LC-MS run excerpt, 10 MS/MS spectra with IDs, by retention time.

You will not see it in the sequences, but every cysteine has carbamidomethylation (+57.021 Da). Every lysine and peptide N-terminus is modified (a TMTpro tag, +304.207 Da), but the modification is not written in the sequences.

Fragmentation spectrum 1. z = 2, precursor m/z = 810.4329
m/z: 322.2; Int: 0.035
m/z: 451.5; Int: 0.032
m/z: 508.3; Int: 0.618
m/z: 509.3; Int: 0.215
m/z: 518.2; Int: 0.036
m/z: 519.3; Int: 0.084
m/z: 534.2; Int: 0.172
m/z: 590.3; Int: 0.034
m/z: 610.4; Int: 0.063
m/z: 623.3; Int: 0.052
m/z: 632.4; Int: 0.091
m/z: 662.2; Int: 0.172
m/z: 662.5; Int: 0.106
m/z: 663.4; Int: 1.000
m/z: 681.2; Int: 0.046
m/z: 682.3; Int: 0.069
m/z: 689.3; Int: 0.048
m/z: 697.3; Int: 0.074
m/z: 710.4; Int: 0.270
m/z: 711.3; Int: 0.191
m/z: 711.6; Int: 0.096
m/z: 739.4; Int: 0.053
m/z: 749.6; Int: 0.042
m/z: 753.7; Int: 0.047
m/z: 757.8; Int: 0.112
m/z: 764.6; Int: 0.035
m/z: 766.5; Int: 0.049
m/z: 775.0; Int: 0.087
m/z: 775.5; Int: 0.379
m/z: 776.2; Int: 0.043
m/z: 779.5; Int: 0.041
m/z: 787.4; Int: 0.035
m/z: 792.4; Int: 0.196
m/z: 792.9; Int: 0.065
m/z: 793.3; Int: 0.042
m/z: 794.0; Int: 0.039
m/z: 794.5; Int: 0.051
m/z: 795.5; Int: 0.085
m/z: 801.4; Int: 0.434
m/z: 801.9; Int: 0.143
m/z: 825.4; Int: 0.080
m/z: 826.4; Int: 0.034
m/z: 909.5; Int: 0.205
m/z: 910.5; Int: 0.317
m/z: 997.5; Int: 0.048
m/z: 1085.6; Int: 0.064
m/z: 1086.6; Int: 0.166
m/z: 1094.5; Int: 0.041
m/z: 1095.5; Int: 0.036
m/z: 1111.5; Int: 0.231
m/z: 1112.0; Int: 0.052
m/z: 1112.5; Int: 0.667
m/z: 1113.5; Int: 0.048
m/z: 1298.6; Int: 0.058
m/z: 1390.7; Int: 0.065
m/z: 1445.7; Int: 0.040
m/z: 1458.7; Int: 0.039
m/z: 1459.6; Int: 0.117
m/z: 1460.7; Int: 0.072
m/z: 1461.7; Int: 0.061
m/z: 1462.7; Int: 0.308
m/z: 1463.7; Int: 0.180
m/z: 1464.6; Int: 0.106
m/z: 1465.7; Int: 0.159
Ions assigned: 508.3 [y2] | 623.3 [y3] | 710.4 [y4] | 825.4 [y5] | 1085.6 [y7] | 534.2 [b2] | 681.2 [b3] | 794.5 [b4] | 909.5 [b5] | 1111.5 [b7] | 663.4 [b3-H2O] | 1094.5 [b7-NH3] | 766.5 [a4] | 509.3 [y2 isotope] | 826.4 [y5 isotope] | 1095.5 [b7-NH3 isotope]
Plausible peptides:
- NDFIDSDGK picked at isotope +1: secure

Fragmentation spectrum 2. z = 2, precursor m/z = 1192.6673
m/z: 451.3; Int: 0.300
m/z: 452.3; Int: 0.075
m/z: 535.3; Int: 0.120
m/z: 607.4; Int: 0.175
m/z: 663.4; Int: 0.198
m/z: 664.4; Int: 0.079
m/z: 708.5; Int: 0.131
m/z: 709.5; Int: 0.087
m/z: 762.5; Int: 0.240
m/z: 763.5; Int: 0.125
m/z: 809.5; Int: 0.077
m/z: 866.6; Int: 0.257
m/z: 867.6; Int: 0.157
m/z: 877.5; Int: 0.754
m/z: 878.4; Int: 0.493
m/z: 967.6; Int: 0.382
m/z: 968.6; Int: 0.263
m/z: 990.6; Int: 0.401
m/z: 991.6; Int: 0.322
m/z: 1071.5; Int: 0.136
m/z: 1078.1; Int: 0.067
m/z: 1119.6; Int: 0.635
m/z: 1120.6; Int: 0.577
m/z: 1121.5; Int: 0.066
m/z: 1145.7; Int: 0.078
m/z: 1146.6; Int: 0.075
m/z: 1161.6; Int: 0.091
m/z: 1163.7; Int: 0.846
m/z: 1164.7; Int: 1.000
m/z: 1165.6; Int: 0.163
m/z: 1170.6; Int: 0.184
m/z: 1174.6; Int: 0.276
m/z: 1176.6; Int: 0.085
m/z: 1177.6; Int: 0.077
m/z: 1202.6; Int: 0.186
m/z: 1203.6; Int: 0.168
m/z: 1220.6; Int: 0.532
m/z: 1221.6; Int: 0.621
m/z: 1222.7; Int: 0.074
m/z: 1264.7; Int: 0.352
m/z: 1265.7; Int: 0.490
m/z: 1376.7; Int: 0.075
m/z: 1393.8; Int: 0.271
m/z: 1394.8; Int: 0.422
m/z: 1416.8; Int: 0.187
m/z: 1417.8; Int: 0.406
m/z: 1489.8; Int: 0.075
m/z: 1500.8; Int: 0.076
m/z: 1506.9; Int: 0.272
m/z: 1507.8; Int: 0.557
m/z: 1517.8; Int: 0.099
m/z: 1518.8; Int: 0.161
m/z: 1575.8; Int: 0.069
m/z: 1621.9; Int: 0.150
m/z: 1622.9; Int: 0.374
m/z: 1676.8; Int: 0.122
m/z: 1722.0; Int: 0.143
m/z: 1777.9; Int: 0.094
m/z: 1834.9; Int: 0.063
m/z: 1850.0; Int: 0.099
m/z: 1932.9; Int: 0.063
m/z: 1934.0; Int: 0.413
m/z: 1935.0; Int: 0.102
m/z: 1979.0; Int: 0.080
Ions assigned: 451.3 [y1] | 607.4 [y3] | 708.5 [y4] | 809.5 [y5] | 866.6 [y6] | 967.6 [y7] | 1163.7 [y9] | 1264.7 [y10] | 1393.8 [y11] | 1506.9 [y12] | 1621.9 [y13] | 535.3 [b2] | 663.4 [b3] | 762.5 [b4] | 877.5 [b5] | 990.6 [b6] | 1119.6 [b7] | 1220.6 [b8] | 1416.8 [b10] | 1517.8 [b11] | 1932.9 [b16] | 1145.7 [y9-H2O] | 1376.7 [y11-NH3] | 1202.6 [b8-H2O] | 1500.8 [b11-NH3] | 452.3 [y1 isotope] | 664.4 [b3 isotope] | 763.5 [b4 isotope] | 867.6 [y6 isotope] | 878.4 [b5 isotope] | 968.6 [y7 isotope] | 991.6 [b6 isotope]
Plausible peptides:
- TEQVDIETPVTGTTGVK picked at isotope +1: probable

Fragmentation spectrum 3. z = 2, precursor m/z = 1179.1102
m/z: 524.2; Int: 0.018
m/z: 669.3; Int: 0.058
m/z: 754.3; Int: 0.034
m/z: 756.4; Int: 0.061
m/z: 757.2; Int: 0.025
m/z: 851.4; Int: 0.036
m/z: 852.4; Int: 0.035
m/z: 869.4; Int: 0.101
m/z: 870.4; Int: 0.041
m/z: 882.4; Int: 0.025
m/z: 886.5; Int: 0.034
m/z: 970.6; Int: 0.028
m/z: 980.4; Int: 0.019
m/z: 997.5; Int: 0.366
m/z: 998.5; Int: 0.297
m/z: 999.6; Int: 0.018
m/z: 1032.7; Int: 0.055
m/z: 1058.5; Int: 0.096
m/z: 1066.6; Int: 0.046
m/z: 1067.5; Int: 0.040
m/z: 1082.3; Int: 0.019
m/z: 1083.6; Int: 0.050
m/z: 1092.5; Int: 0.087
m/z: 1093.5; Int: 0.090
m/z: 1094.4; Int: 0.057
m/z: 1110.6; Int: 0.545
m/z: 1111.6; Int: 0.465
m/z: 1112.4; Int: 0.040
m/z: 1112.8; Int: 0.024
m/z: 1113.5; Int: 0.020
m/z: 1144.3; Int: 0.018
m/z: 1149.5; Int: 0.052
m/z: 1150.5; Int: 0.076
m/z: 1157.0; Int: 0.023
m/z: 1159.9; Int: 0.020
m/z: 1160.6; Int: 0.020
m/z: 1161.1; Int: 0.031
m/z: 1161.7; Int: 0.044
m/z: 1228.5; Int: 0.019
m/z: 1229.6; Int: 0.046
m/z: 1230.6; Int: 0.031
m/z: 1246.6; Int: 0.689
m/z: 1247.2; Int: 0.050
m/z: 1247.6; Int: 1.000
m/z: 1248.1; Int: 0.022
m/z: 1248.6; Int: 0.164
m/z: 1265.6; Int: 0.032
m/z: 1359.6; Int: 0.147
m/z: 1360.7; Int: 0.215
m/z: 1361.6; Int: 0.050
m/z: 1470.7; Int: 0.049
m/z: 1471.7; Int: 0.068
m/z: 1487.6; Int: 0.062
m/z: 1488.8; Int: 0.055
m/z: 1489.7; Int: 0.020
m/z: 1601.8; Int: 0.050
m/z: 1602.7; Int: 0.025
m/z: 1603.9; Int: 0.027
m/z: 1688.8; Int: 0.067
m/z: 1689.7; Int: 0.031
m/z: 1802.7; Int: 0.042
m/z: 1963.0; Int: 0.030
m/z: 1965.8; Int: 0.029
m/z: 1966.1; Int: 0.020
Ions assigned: 524.2 [y4] | 754.3 [y6] | 882.4 [y7] | 1092.5 [y9] | 1149.5 [y10] | 1246.6 [y11] | 1359.6 [y12] | 1601.8 [y14] | 1688.8 [y15] | 1802.7 [y16] | 669.3 [b3] | 756.4 [b4] | 869.4 [b5] | 998.5 [b6] | 1265.6 [b9] | 1603.9 [b12] | 1963.0 [b15] | 1228.5 [y11-H2O] | 1229.6 [y11-NH3] | 1470.7 [y13-H2O] | 1471.7 [y13-NH3] | 851.4 [b5-H2O] | 980.4 [b6-H2O] | 1093.5 [b7-H2O] | 1247.6 [b9-H2O] | 970.6 [a6] | 1083.6 [a7] | 757.2 [b4 isotope] | 870.4 [b5 isotope] | 999.6 [b6 isotope] | 1230.6 [y11-NH3 isotope] | 1602.7 [y14 isotope] | 1689.7 [y15 isotope]
Plausible peptides:
- SYNSLQ[+0.9840]LPGPLQTEEYGR: probable

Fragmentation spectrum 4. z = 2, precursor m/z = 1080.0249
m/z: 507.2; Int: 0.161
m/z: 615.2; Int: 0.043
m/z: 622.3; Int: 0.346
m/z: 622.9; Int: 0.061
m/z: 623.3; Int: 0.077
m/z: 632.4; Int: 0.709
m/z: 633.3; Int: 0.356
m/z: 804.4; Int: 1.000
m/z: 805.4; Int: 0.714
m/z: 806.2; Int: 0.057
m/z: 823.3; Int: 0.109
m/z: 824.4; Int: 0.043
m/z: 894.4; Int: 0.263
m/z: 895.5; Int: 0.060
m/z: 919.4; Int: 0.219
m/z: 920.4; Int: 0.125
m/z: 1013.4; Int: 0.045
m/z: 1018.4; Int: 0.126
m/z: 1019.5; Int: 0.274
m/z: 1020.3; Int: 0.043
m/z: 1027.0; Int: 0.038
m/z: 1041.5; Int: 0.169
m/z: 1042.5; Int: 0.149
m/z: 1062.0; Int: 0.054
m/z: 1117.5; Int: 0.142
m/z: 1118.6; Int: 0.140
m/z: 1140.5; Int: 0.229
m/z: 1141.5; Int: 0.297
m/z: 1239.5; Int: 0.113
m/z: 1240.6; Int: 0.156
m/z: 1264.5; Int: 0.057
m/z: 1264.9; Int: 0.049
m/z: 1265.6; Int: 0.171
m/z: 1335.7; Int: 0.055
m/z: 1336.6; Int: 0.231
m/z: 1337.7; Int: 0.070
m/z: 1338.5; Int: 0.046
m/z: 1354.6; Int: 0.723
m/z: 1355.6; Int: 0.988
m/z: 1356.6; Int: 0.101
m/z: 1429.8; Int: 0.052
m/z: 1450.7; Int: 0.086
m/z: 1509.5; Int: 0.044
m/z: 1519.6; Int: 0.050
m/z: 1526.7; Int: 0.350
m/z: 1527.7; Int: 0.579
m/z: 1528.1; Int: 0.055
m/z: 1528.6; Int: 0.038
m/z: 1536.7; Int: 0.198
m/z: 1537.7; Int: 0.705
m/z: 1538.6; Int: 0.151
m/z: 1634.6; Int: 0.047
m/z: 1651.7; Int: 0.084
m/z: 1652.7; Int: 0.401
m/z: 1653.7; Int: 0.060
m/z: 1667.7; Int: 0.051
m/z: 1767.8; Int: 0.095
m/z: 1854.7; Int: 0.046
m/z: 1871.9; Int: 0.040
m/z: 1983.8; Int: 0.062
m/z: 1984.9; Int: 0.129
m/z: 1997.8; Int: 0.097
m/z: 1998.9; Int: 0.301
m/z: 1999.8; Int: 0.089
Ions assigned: 632.4 [y5] | 804.4 [y7] | 919.4 [y8] | 1018.4 [y9] | 1117.5 [y10] | 1264.5 [y11] | 1335.7 [y12] | 1536.7 [y14] | 1651.7 [y15] | 507.2 [b2] | 622.3 [b3] | 823.3 [b5] | 894.4 [b6] | 1041.5 [b7] | 1140.5 [b8] | 1239.5 [b9] | 1354.6 [b10] | 1526.7 [b12] | 1519.6 [y14-NH3] | 1336.6 [b10-H2O] | 1509.5 [b12-NH3] | 1667.7 [b14-NH3] | 1013.4 [a7] | 633.3 [y5 isotope] | 824.4 [b5 isotope] | 895.5 [b6 isotope] | 920.4 [y8 isotope]
Plausible peptides:
- SDDSNAFVVDGDSAWLR picked at isotope +1: probable

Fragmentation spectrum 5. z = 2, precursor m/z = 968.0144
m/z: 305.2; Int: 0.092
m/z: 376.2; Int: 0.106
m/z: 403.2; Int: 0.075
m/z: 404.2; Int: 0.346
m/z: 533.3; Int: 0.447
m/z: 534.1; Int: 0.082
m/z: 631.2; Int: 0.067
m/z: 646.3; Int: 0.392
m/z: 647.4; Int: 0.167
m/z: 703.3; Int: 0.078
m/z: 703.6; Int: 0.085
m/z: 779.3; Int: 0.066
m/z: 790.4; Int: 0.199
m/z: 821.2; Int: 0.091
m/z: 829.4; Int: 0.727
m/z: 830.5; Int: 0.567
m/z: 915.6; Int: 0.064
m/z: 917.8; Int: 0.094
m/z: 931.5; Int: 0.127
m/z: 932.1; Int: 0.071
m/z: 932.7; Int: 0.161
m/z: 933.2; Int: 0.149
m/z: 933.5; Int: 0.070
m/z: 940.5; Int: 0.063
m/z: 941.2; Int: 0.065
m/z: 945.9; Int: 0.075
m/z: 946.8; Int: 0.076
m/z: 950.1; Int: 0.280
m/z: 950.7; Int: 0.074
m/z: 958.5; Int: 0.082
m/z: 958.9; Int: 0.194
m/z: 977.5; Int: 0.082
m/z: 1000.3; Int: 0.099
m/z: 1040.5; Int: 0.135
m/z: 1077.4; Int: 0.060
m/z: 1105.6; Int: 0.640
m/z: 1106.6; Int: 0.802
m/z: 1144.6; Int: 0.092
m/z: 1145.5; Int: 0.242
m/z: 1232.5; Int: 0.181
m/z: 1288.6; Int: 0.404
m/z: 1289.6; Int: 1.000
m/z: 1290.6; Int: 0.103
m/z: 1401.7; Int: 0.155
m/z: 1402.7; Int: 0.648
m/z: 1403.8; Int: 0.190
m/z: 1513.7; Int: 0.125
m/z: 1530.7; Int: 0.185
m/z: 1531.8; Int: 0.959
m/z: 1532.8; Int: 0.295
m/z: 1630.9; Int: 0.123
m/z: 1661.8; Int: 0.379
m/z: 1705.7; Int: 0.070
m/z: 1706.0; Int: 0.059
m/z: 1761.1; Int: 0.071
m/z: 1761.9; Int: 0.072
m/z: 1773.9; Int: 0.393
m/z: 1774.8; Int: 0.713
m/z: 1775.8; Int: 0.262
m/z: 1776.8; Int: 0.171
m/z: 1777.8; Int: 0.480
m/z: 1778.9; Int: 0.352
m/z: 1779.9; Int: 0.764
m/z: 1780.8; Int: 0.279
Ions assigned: 403.2 [y3] | 631.2 [y5] | 829.4 [y7] | 1144.6 [y9] | 1288.6 [y11] | 1401.7 [y12] | 1530.7 [y13] | 404.2 [b1] | 533.3 [b2] | 646.3 [b3] | 703.3 [b4] | 790.4 [b5] | 1105.6 [b7] | 1402.7 [b10] | 1531.8 [b11] | 940.5 [y8-H2O] | 376.2 [a1] | 958.5 [y8 or b6-H2O] | 1513.7 [b11-H2O or y13-NH3] | 534.1 [b2 isotope] | 647.4 [b3 isotope] | 1403.8 [b10 isotope] | 1532.8 [b11 isotope]
Plausible peptides:
- VEIGSWEPTVEEVR picked at isotope +1: secure

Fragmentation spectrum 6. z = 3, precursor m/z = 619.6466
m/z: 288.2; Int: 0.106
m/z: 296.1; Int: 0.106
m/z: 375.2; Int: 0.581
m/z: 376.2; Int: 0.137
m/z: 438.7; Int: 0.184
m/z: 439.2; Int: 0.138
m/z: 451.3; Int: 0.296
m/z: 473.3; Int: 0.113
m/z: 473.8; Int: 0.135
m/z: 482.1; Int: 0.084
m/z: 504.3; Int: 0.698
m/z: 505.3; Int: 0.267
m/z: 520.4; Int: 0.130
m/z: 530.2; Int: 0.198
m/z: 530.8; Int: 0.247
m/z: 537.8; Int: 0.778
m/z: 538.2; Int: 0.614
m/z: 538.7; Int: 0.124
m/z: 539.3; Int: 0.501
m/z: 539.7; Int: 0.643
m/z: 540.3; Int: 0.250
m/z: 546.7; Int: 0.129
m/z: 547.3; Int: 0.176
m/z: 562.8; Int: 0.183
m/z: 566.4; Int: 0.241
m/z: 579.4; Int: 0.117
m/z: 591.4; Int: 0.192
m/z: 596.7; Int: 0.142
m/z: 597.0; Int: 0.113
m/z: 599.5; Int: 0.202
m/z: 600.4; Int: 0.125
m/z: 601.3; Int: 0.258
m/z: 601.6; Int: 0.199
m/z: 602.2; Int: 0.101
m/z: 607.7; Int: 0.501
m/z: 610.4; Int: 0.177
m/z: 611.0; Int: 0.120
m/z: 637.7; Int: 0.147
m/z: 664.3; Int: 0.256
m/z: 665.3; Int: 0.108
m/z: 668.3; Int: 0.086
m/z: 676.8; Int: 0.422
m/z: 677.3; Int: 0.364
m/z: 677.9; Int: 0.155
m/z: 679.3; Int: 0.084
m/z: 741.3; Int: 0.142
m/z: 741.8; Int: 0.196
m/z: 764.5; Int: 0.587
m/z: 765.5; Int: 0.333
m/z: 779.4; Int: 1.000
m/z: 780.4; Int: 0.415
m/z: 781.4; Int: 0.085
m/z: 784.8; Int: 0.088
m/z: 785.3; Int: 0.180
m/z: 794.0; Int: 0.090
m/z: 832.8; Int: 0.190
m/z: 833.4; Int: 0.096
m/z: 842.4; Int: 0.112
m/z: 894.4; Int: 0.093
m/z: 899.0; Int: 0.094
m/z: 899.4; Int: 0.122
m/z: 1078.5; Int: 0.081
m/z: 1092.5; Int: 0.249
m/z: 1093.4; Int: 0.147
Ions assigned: 288.2 [y2] | 375.2 [y3] | 504.3 [y4] | 764.5 [y6] | 539.7 [y9++] | 596.7 [y10++] | 664.3 [b3] | 779.4 [b4] | 1092.5 [b7] | 546.7 [b7++] | 676.8 [b9++] | 741.3 [b10++] | 785.3 [b11++] | 473.3 [b6-H2O++] | 537.8 [b7-H2O++] | 376.2 [y3 isotope] | 505.3 [y4 isotope] | 665.3 [b3 isotope] | 765.5 [y6 isotope] | 780.4 [b4 isotope] | 1093.4 [b7 isotope]
Plausible peptides:
- ETEDPSEFLESLR picked at isotope +1: secure

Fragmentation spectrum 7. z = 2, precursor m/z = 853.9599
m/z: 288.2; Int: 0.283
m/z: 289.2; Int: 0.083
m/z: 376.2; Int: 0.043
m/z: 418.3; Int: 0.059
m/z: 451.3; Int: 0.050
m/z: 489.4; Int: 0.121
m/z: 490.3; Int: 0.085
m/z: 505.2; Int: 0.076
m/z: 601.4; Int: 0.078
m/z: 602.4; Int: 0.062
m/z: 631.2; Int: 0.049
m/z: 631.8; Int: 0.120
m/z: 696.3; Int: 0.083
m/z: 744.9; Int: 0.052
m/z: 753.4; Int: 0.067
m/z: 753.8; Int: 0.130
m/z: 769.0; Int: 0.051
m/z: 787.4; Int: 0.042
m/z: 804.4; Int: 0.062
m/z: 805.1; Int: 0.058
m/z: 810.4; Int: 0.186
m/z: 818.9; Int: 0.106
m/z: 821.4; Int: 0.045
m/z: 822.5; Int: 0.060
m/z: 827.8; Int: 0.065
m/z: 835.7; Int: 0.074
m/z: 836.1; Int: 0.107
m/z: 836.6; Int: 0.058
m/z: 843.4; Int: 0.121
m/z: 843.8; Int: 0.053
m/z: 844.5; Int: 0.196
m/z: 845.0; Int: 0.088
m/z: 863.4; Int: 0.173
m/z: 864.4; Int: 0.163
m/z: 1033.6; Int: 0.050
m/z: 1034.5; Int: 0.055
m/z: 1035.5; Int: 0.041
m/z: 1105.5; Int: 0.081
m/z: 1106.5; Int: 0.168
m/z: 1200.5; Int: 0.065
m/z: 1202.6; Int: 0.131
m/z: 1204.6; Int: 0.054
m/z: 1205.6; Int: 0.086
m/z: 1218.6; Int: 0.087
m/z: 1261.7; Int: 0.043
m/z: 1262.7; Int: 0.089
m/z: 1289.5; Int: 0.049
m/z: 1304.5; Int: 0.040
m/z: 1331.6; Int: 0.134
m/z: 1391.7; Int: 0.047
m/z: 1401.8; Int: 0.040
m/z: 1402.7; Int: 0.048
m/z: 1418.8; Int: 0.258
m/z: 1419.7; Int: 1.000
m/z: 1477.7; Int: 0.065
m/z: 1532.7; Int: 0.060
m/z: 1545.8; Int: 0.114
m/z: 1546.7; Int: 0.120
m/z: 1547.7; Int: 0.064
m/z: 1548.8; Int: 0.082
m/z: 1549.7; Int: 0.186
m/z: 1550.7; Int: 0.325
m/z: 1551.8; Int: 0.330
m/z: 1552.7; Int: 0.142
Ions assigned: 288.2 [y2] | 601.4 [y5] | 843.4 [y7] | 376.2 [b1] | 505.2 [b2] | 863.4 [b5] | 1105.5 [b7] | 1204.6 [b8] | 1418.8 [b10] | 844.5 [p-H2O++]
Plausible peptides:
- AEGWDLEVVDLR picked at isotope +1: secure

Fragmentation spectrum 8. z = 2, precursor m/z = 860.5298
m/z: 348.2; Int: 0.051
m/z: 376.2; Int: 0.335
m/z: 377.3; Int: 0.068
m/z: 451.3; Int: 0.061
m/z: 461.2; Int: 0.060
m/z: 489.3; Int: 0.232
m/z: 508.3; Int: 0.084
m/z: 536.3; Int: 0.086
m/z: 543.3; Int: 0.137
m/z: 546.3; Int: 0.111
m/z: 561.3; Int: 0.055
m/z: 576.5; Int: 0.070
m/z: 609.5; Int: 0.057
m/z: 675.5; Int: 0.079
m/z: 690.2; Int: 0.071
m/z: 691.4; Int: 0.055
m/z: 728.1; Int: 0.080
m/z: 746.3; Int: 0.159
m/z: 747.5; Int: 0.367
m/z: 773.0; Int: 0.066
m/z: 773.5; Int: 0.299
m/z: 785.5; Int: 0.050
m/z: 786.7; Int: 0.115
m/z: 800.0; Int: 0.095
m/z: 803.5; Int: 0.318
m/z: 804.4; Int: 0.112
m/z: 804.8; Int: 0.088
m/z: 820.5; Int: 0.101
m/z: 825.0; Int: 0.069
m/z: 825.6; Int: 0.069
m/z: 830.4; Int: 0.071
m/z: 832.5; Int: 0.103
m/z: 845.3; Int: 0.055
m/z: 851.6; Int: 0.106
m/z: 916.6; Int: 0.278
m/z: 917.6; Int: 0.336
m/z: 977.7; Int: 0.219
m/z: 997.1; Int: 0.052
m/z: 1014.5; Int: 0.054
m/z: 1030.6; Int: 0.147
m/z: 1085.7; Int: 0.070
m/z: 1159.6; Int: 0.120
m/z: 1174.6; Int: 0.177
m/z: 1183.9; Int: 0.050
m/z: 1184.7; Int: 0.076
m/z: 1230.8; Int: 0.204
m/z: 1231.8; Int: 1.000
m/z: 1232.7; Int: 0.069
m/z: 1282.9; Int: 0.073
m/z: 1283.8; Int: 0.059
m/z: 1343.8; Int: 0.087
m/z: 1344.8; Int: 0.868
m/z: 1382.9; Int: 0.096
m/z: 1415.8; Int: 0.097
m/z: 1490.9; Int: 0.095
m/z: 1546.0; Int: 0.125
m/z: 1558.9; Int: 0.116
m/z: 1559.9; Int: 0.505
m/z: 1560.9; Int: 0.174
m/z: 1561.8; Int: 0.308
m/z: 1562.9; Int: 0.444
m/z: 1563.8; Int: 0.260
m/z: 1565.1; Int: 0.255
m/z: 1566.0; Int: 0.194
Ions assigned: 536.3 [y4] | 916.6 [y8] | 1230.8 [y12] | 1343.8 [y13] | 376.2 [b1] | 489.3 [b2] | 546.3 [b3] | 803.5 [b6] | 1183.9 [b10] | 1282.9 [b11] | 785.5 [b6-H2O] | 348.2 [a1] | 377.3 [b1 isotope] | 804.4 [b6 isotope] | 1283.8 [b11 isotope]
Plausible peptides:
- AIGGSLPLAVVVYR picked at isotope +1: secure

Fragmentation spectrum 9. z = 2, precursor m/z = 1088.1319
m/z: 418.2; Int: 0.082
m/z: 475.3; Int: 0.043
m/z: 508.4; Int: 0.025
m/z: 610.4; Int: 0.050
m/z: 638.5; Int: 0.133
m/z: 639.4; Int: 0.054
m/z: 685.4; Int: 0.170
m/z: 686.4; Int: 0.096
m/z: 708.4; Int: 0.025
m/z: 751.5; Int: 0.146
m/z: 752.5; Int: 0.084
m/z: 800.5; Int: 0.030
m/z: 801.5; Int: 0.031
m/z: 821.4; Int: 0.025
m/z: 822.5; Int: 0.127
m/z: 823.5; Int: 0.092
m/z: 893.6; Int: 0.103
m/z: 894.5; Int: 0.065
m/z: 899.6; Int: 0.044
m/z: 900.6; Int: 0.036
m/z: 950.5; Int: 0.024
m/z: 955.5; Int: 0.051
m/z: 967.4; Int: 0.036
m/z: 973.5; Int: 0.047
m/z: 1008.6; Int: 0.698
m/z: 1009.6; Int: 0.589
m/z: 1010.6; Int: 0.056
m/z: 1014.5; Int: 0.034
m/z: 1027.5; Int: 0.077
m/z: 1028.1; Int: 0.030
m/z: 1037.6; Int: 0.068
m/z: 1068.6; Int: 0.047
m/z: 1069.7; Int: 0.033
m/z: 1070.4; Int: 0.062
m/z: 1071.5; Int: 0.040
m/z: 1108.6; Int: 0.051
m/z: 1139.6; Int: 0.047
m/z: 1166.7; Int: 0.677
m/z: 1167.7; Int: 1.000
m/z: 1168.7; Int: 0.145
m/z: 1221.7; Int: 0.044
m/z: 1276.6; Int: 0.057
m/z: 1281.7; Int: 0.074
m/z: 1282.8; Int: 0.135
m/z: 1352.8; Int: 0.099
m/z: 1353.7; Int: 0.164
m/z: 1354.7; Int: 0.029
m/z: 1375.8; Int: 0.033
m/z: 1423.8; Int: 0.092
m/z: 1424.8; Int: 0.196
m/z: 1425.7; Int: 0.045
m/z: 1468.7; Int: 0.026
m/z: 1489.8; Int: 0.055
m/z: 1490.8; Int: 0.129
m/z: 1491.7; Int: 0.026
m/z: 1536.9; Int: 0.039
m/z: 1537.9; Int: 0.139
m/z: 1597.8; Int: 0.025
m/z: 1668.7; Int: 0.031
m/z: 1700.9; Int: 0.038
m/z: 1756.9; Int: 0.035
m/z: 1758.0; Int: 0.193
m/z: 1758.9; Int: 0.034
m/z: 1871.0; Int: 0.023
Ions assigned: 685.4 [y6] | 800.5 [y7] | 899.6 [y8] | 1166.7 [y11] | 1281.7 [y12] | 1352.8 [y13] | 1423.8 [y14] | 1536.9 [y15] | 1756.9 [y17] | 418.2 [b1] | 475.3 [b2] | 638.5 [b3] | 751.5 [b4] | 822.5 [b5] | 893.6 [b6] | 1008.6 [b7] | 1489.8 [b12] | 610.4 [a3] | 639.4 [b3 isotope] | 686.4 [y6 isotope] | 752.5 [b4 isotope] | 894.5 [b6 isotope]
Plausible peptides:
- LGYLAADPAVVDAVQLVR picked at isotope +1: secure

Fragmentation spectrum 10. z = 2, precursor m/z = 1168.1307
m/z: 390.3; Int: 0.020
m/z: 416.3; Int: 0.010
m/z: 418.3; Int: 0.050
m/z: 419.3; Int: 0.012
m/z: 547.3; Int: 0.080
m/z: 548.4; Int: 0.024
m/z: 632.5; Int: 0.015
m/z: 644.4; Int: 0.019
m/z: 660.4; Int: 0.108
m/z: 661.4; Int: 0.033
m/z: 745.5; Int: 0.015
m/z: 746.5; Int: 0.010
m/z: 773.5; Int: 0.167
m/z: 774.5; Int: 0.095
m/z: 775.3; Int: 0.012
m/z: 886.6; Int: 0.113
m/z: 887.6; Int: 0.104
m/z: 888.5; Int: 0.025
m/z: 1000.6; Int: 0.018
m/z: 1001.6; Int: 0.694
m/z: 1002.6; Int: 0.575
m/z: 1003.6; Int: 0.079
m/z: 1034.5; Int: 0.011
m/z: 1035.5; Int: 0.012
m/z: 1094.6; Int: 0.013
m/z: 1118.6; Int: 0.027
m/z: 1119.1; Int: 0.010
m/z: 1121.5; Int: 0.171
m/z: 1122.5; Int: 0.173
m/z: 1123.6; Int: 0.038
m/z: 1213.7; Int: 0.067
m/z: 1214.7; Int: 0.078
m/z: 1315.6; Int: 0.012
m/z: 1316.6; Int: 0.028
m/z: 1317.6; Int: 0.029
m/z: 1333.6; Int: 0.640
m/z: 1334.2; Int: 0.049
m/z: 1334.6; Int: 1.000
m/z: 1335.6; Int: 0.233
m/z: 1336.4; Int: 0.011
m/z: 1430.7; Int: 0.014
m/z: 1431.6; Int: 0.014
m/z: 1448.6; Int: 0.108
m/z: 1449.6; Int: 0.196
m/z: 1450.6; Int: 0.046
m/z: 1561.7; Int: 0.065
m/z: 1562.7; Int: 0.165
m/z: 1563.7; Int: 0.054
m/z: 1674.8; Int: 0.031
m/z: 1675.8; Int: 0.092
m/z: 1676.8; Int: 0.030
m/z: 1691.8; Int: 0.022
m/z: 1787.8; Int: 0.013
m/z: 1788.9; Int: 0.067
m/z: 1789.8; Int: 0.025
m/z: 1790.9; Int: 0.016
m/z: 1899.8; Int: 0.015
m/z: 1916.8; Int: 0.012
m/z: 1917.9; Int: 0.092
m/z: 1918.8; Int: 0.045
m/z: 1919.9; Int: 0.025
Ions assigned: 416.3 [y3] | 644.4 [y5] | 1121.5 [y9] | 1333.6 [y11] | 1448.6 [y12] | 1561.7 [y13] | 1674.8 [y14] | 418.3 [b1] | 547.3 [b2] | 660.4 [b3] | 773.5 [b4] | 886.6 [b5] | 1001.6 [b6] | 1213.7 [b8] | 1315.6 [y11-H2O] | 1316.6 [y11-NH3] | 1430.7 [y12-H2O] | 390.3 [a1] | 419.3 [b1 isotope] | 548.4 [b2 isotope] | 661.4 [b3 isotope] | 774.5 [b4 isotope] | 1317.6 [y11-NH3 isotope]
Plausible peptides:
- IELLLDPDSFNEVEQLR picked at isotope +1: probable
- IELLLDPDSFN[+0.9840]EVEQLR: outside chance
Deamidation and a 13C precursor both add about 1 Da.

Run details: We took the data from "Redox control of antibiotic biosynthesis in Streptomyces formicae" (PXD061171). Taxon: Streptomyces formicae. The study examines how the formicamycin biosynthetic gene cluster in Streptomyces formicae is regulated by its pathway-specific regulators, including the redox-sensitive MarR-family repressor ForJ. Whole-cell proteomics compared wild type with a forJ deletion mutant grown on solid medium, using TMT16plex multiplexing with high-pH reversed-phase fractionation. Sample conditions: material: whole-cell biomass; medium: SFM agar; time: 5 days growth. Protease: trypsin. Fragmentation: CID; instrument: Orbitrap Eclipse. Fragments were measured at unit resolution, so match them within 0.5 m/z.